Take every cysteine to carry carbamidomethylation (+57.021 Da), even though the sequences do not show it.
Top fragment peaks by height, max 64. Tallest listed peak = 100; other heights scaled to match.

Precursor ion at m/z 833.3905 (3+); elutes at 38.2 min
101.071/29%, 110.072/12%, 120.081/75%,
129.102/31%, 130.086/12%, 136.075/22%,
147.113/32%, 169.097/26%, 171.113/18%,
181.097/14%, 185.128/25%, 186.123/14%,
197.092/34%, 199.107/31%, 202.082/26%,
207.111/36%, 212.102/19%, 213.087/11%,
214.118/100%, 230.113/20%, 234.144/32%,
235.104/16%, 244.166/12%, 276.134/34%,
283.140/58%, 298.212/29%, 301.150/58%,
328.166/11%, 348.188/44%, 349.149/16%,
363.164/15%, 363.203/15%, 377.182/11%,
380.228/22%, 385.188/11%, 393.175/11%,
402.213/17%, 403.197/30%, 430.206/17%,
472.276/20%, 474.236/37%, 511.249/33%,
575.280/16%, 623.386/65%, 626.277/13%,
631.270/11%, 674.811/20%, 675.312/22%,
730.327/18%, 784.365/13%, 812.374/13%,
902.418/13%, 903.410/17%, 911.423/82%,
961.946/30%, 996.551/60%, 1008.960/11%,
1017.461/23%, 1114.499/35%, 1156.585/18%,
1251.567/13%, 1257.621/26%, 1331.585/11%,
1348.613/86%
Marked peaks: Q immonium 101.071; H immonium 110.072; F immonium 120.081; y1-H2O 129.102; y1-NH3 130.086; Y immonium 136.075; y1 147.113; int. TP-CO 171.113; int. TP-H2O 181.097; a2 186.123; b2-NH3 197.092; int. TP 199.107; int. NS 202.082; int. QT-H2O 212.102; b2 214.118; int. QT 230.113; y2 234.144; int. FQ 276.134; b3-H2O 283.140; b3 301.150; y3 348.188; int. NSF 349.149; int. SFQ 363.164; int. FQT 377.182; b4-H2O 430.206; int. FQTP 474.236; y4 511.249; y10(2+) 626.277; y11(2+) 674.811; y11(2+) M+1 675.312; y12-NH3(2+) 730.327; y6 784.365; y13(2+) 812.374; y15-H2O(2+) 902.418; y15(2+) 911.423; y16(2+) 961.946; y17-NH3(2+) 1017.461; y9 1114.499; y10 1251.567; y11-NH3 1331.585; y11 1348.613
Proposed sequence: VNSFQTPTFQPHGCLCLYNSK (99%)
Molecular formula: C110H164N30O33S2 | Monoisotopic mass: 2497.1519 Da | Bonds covered: 13 of 20 | From protein: Rho GTPase-activating protein 35 (ARHGAP35, Q9NRY4) | Protein's organism: Homo sapiens | Precursor neutral mass: 2497.150 Da | Order not fixed by the main ion series: V1-N2, F4-Q5, P7-T8, F9-Q10, G13-L15, C16-L17

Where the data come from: Organism of origin: Homo sapiens. Sample details: run type: fraction series; strain: HCCLM3; material: cells; health: hepatocellular carcinoma; method: Q Exactive, data-dependent LC-MS/MS. Fragmentation used: HCD.